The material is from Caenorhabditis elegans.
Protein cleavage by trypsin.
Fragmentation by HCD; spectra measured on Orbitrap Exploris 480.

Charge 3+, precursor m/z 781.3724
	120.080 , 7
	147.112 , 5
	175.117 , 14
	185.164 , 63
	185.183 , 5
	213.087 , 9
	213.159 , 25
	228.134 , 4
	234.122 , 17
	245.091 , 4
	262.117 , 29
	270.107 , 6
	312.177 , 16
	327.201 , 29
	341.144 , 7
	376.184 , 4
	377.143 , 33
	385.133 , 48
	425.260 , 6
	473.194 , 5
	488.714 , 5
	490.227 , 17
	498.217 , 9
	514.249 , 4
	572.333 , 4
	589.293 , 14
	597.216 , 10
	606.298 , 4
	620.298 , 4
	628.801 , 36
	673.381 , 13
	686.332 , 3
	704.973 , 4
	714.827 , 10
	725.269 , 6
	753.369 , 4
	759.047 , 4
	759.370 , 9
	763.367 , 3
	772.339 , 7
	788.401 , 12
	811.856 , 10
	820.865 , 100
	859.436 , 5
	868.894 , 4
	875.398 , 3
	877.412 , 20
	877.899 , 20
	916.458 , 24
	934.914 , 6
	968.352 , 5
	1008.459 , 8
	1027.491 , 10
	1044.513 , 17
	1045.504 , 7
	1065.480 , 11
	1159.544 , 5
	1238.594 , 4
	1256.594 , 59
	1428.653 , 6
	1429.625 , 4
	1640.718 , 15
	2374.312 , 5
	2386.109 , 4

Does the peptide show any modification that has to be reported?
No, there is none to report.

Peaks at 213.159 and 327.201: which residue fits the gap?
Observed difference: 114.042. Matching residue: asparagine (N). Residue mass: 114.043.

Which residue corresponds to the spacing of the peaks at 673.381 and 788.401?
The spacing of 115.020 matches aspartate (D), whose residue mass is 115.027.

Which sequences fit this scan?
VINFDLPDGDPDQGADTFIHR
Reliability: 99%
Alternatives: n/a

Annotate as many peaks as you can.
  175.117 y1
  312.177 y2
  425.260 y3
  572.333 y4
  673.381 y5
  788.401 y6
  859.436 y7
  916.458 y8
  1044.513 y9
  1159.544 y10
  1256.594 y11
  628.801 y11^2
  1428.653 y13
  714.827 y13^2
  772.339 y14^2
  1640.718 y15
  820.865 y15^2
  877.412 y16^2
  934.914 y17^2
  1008.459 y18^2
  1065.480 y19^2
  213.159 b2
  327.201 b3
  589.293 b5
  1027.491 y9-NH3
  514.249 y9-NH3^2
  1238.594 y11-H2O
  620.298 y11-NH3^2
  811.856 y15-H2O^2
  868.894 y16-NH3^2
  185.164 a2
  213.087 int(PD)
  228.134 int(IN)
  234.122 int(NF-CO)
  262.117 int(NF)
  270.107 int(PDG)
  341.144 int(PDQ)
  376.184 int(FDL)
  377.143 int(NFD)
  385.133 int(PDGD)
  490.227 int(INFD)
  597.216 int(PDGDPD)
  120.080 Imm-F

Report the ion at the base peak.
The ion observed at m/z 820.865 is y15^2. It represents the last 15 residues (PDGDPDQGADTFIHR), charge 2+.

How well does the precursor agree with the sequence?
Against the calculated m/z of 781.3731, the error is -0.9 ppm.

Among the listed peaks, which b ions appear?
b2, b3 and b5.